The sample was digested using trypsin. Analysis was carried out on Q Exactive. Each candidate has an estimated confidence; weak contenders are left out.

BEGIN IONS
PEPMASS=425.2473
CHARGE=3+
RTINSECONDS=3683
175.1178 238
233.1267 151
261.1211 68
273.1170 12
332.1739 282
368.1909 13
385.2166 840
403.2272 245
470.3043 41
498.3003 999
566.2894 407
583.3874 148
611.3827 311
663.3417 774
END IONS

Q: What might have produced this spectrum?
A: RLDLLPYLDR (prob. 0.99)

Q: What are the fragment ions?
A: y1 175.1178, y3 403.2272, y4 566.2894, y5 663.3417, y5^2 332.1739, b3 385.2166, b4 498.3003, b5 611.3827, y2-17 273.1170, b3-17 368.1909, a4 470.3043, a5 583.3874, int(PY-28) 233.1267, int(PY) 261.1211

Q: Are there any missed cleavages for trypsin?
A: 1, located after R1.

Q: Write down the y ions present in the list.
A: y1, y3, y4 and y5.